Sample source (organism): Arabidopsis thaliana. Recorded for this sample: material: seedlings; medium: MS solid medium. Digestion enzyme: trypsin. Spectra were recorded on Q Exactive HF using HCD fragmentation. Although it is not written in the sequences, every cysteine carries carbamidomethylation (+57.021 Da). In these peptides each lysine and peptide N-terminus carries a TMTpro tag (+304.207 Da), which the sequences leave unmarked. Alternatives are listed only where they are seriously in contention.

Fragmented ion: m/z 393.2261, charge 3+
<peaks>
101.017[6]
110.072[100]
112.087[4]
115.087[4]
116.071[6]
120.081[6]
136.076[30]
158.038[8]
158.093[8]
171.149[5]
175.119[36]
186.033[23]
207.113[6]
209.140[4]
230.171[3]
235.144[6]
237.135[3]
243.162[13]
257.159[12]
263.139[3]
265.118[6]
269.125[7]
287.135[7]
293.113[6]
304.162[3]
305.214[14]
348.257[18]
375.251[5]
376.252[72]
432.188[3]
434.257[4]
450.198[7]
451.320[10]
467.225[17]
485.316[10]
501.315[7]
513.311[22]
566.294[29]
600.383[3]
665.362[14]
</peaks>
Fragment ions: 175.119 is y1 +R, 304.162 is y2 +E, 467.225 is y3 +Y, 566.294 is y4 +V, 665.362 is y5 +V, 376.252 is b1 +A, 513.311 is b2 +H, 257.159 is b2²⁺, 158.093 is y1-NH3, 287.135 is y2-NH3, 450.198 is y3-NH3, 348.257 is a1, 485.316 is a2, 209.140 is internal HV-CO, 235.144 is internal VY-CO, 237.135 is internal HV, 263.139 is internal VY, 265.118 is internal YE-CO, 293.113 is internal YE, 110.072 is immonium H, 112.087 is immonium R-NH3, 136.076 is immonium Y, 305.214 is whole tag
Putative peptide: AHVVYER
Certainty: almost certain, 99%
Other contenders: nothing close
Modifications: only the fixed ones
Formula: C47[13C]7H85N13[15N]2O14
Monoisotopic mass: 1176.6576 Da
Intensity explained: 78%
Cleavages seen: 6 of 6